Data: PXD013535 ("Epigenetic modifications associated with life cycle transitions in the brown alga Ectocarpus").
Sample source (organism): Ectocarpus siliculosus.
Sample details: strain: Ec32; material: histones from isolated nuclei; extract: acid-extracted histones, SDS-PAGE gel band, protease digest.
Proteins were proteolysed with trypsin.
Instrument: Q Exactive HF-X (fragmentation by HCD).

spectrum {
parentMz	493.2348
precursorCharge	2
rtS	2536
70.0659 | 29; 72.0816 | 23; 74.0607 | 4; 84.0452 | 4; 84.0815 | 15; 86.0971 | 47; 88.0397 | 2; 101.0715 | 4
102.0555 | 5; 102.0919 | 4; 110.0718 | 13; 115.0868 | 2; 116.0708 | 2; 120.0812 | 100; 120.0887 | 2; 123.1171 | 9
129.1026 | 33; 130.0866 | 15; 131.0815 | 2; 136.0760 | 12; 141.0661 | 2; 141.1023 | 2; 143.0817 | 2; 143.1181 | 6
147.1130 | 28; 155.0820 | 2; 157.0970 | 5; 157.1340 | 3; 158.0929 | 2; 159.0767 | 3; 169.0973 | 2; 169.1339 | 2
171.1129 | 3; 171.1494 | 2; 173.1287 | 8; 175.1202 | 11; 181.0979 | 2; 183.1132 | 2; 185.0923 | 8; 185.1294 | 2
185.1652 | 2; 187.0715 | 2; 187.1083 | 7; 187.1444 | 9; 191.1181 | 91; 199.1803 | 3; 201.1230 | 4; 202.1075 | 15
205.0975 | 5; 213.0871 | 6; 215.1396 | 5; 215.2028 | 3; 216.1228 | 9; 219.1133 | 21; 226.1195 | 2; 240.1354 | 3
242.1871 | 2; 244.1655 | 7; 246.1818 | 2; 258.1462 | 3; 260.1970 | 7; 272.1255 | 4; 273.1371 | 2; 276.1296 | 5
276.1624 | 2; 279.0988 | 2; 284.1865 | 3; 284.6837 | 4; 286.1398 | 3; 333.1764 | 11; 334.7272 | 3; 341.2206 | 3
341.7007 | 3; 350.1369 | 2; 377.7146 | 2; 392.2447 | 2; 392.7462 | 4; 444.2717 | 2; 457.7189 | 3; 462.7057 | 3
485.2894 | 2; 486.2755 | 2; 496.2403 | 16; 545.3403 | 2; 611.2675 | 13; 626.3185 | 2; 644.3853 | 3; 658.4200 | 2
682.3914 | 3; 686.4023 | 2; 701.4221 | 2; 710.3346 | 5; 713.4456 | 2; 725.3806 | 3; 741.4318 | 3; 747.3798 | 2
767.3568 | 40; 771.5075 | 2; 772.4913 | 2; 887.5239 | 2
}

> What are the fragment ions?
mz,ion
72.0816,imm(V)
84.0452,imm(E-18)
84.0815,imm(K-17)
88.0397,imm(D)
102.0555,imm(E)
120.0812,imm(F)
129.1026,y1-18
130.0866,y1-17
136.0760,imm(Y)
147.1130,y1
157.0970,int. GV
159.0767,int. GE-28
187.0715,int. GE
191.1181,a2
205.0975,int. FG
219.1133,b2
258.1462,y2-18
272.1255,int. GVD
279.0988,int. DY
333.1764,y3
350.1369,int. YGE
457.7189,y8^2+
496.2403,y4
611.2675,y5
710.3346,y6
767.3568,y7

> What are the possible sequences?
#1 AFGVDYGEK	0.99

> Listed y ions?
y1, y3, y4, y5, y6, y7 and y8.

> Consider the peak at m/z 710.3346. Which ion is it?
At m/z 710.3346: y6, corresponding to the last 6 residues (VDYGEK), charge 1+.